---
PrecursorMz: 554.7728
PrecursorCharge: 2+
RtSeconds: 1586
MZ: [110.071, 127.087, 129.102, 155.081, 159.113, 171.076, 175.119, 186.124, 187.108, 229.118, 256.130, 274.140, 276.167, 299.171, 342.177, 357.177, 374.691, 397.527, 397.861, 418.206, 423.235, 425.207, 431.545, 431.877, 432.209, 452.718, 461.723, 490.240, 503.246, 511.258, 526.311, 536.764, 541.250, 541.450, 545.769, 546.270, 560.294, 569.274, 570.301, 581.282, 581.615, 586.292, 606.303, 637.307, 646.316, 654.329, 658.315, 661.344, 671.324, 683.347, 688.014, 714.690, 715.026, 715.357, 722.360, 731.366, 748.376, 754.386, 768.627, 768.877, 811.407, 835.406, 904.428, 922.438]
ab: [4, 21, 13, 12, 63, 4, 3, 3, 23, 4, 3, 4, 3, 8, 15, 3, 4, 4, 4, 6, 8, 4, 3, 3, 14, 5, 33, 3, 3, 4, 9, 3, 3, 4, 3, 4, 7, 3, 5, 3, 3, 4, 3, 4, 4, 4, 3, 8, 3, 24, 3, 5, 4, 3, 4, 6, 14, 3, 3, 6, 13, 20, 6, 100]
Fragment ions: 110.071 [Imm-H] | 159.113 [a2] | 175.119 [y1] | 187.108 [b2] | 256.130 [b3-H2O] | 274.140 [b3] | 276.167 [y2] | 374.691 [y6++] | 418.206 [y7++] | 423.235 [y3] | 452.718 [y8-H2O++] | 461.723 [y8++] | 511.258 [y9++] | 545.769 [parent-H2O++] | 546.270 [parent-H2O++ iso1] | 560.294 [y4] | 661.344 [y5] | 748.376 [y6] | 835.406 [y7] | 904.428 [y8-H2O] | 922.438 [y8]
Candidates, best first:
1. SVSSSTHFTR (high)
Modifications: none
Error: +0.1 ppm
Explained intensity: 57%
From protein: Mitogen-activated protein kinase kinase kinase 1 (MAP3K1, Q13233)
Organism: Homo sapiens
Stretches of unproven order: none

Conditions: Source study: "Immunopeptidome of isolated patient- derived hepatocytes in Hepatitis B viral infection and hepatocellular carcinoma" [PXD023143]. Taxon: Homo sapiens. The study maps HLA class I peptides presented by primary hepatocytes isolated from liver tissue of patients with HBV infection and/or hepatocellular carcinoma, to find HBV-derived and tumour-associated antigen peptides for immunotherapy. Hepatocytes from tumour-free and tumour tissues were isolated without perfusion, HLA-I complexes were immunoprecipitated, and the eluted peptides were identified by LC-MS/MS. The sample: extract: HLA-I bound peptides (immunoprecipitation). Digestion enzyme: none used. The instrument in this experiment was Orbitrap Fusion Lumos; ions were fragmented by HCD.